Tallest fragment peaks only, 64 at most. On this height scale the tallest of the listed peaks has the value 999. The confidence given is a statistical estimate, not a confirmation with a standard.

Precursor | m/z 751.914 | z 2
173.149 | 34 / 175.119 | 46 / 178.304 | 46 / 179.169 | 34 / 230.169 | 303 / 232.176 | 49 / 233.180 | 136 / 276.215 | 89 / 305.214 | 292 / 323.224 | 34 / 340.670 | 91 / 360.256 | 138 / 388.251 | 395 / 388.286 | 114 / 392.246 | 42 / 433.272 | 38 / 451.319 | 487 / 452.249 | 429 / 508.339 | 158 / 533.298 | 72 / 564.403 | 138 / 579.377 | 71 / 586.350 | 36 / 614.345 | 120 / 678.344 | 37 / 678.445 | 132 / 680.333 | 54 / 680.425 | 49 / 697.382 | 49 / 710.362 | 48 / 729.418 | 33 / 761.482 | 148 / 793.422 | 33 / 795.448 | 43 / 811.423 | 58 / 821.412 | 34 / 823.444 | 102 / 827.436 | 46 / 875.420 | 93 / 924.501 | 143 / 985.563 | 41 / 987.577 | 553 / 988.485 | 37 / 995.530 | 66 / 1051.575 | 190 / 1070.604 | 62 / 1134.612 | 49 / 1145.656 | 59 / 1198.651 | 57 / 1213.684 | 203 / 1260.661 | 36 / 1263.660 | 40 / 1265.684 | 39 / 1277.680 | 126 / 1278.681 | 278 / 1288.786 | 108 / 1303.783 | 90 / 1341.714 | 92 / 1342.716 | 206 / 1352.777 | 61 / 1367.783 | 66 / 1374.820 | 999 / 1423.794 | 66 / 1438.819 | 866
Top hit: (tmtpro)-M(ox)PEM(ox)NIK(tmtpro)
Confidence: 0.99
Modifications: a TMTpro tag on the N-terminus, oxidation on M1, oxidation on M4 and a TMTpro tag on K7; Elemental formula: C52[13C]14H113N11[15N]4O19S2; Share of listed intensity explained: 29%; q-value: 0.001; Species: Mus musculus; Measured neutral mass: 1501.813 Da
Peaks accounted for: whole tag = 305.214, y1 = 451.319, b1 = 452.249, y2 = 564.403, b3-CH4SO = 614.345, b3 = 678.344, y3 = 678.445, y4-CH4SO = 761.482, b5-CH4SO = 875.420, y6-CH4SO = 987.577, y6 = 1051.575

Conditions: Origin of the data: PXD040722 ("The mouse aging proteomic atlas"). The sample is from Mus musculus. The sample: strain: C57BL/6J; genotype: wild type; mixed in run: ages 6, 15, 24 and 30 months. Protease used: trypsin. Recorded on Orbitrap Fusion Lumos.